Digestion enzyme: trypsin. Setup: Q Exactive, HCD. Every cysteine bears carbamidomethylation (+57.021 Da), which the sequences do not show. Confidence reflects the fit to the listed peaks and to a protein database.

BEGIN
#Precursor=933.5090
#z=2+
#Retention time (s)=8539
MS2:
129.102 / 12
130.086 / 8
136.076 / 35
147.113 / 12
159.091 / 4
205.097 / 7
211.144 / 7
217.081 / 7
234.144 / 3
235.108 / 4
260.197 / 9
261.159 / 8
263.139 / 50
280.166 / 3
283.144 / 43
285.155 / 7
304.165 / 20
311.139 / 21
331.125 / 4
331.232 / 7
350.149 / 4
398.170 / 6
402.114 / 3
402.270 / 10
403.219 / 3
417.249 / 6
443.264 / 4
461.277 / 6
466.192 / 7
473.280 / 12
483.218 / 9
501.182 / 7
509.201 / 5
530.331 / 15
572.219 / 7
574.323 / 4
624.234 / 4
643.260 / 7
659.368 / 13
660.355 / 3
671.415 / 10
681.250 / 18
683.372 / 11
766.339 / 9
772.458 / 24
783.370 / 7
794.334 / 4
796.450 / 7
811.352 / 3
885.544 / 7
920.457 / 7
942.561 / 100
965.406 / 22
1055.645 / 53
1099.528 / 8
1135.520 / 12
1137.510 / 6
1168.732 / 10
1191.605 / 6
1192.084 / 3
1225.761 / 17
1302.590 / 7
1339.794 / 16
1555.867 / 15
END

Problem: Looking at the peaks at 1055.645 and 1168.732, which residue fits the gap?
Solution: The interval measures 113.087 and matches leucine or isoleucine (L/I), residue mass 113.084.

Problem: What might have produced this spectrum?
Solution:
1) YFSENGLIGLLEQAAIK - 0.99

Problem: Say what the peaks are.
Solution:
y1-H2O	129.102
y1-NH3	130.086
Y immonium	136.076
y1	147.113
internal-SE	217.081
internal-FS	235.108
y2	260.197
a2	283.144
internal-NGL	285.155
b2	311.139
internal-SEN	331.125
y3	331.232
b3	398.170
y4	402.270
b4-H2O	509.201
y5	530.331
b5-NH3	624.234
y6	659.368
b6-NH3	681.250
y7	772.458
a7	783.370
b7-NH3	794.334
b7	811.352
y8	885.544
y9	942.561
y10	1055.645
y11	1168.732
y12	1225.761
y13	1339.794
y15	1555.867